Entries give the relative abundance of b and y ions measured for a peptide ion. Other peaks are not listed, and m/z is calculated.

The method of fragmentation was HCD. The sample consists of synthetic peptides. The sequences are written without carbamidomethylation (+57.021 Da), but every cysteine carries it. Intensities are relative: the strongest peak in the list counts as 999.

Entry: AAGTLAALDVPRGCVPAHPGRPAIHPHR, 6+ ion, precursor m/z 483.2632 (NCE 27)
[143.0815, 657] b2
[175.1190, 146] y1
[200.1030, 125] b3
[205.1190, 164] y3^2+
[273.6484, 13] y4^2+
[301.1506, 195] b4
[312.1779, 27] y2
[379.8845, 94] y10^3+
[409.2306, 96] y3
[414.2347, 156] b5
[414.2354, 156] y7^2+
[425.5708, 213] y11^3+
[449.2498, 49] y12^3+
[481.6007, 580] y13^3+
[485.2718, 98] b6
[514.6235, 16] y14^3+
[520.7967, 26] y9^2+
[546.2896, 17] y4
[556.3090, 67] b7
[569.3231, 999] y10^2+
[637.8525, 114] y11^2+
[671.3588, 166] y18^3+
[673.3710, 58] y12^2+
[704.3817, 97] y19^3+
[721.8975, 201] y13^2+
[742.7240, 296] y20^3+
[746.0638, 13] b23^3+
[780.4186, 152] y21^3+
[804.0977, 122] y22^3+
[827.4635, 14] y7
[827.7767, 54] y23^3+

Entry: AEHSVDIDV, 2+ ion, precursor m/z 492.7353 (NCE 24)
[118.0863, 469] y1
[233.1132, 493] y2
[434.1958, 406] b8^2+
[524.2463, 83] b5
[639.2733, 457] b6
[752.3574, 547] b7
[867.3843, 999] b8

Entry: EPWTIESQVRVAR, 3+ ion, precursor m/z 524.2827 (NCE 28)
[175.1190, 21] y1
[227.1026, 11] b2
[246.1561, 3] y2
[251.1664, 6] y4^2+
[300.7007, 10] y5^2+
[345.2245, 7] y3
[364.7299, 19] y6^2+
[408.2459, 209] y7^2+
[413.1819, 6] b3
[472.7672, 988] y8^2+
[514.2296, 3] b4
[529.3093, 888] y9^2+
[579.8331, 999] y10^2+
[672.8727, 560] y11^2+
[721.3992, 7] y12^2+

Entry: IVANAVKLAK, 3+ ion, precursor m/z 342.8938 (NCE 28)
[147.1128, 314] y1
[213.1598, 158] b2
[218.1499, 230] y2
[279.7023, 20] y5^2+
[284.1969, 10] b3
[315.2209, 132] y6^2+
[331.2340, 327] y3
[372.2423, 608] y7^2+
[398.2398, 25] b4
[407.7609, 999] y8^2+
[457.2951, 414] y9^2+
[459.3289, 436] y4
[469.2769, 18] b5
[558.3973, 465] y5
[629.4344, 758] y6
[696.4403, 33] b7
[743.4774, 688] y7
[814.5145, 328] y8